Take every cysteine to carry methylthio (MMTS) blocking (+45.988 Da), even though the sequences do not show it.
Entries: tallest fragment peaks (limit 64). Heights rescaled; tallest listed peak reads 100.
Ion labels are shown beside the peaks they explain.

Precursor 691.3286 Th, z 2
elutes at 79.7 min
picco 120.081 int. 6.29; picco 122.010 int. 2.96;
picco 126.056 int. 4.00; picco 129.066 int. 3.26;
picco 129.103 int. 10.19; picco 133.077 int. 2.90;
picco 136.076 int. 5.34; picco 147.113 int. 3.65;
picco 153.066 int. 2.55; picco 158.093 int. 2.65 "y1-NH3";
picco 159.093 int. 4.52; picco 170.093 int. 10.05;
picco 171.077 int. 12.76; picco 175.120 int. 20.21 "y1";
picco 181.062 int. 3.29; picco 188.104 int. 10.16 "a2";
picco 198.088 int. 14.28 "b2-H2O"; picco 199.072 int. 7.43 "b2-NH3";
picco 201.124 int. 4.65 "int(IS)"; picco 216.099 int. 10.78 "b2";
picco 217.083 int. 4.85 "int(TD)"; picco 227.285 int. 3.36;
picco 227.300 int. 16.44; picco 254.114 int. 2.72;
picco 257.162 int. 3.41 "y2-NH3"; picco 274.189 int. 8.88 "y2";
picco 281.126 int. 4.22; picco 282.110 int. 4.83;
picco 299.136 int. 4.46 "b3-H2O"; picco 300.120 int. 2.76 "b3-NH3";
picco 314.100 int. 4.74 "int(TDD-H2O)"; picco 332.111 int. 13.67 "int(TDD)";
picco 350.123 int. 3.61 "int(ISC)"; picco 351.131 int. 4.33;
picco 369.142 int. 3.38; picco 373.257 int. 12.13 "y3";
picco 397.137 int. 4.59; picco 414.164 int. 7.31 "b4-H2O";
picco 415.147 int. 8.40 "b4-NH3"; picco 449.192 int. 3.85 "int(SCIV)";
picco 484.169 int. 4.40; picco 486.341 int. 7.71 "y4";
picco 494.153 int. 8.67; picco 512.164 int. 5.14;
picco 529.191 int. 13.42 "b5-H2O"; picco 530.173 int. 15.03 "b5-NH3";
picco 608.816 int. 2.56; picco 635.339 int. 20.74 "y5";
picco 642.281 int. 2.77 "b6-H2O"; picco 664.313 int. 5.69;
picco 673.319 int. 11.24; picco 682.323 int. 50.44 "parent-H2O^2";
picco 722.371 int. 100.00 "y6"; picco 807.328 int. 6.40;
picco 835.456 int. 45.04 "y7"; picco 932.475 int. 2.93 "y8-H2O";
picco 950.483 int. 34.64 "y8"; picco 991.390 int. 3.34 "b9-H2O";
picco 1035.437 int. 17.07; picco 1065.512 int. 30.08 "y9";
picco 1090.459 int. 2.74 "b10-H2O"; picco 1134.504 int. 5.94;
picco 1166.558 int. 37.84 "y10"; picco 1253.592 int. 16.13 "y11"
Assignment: QSTDDISCIVVR [99%]
PTMs: only the fixed ones
Molecular formula: C55H96N16O21S2
Theoretical neutral mass: 1380.6377 Da
Error: +3.6 ppm
Explained intensity: 74%
Bonds covered: 11 of 11
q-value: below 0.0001
Taxon: Arabidopsis thaliana
Stretches of unproven order: none

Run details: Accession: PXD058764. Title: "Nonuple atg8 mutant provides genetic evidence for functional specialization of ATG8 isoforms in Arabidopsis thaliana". This sample is of Arabidopsis thaliana origin. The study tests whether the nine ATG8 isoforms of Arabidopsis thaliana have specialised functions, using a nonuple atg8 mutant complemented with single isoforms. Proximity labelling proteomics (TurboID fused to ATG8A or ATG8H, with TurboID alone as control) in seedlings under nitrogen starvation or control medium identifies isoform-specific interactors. Cleaved with trypsin. Precursors were fragmented using HCD; instrument: Orbitrap Exploris 480.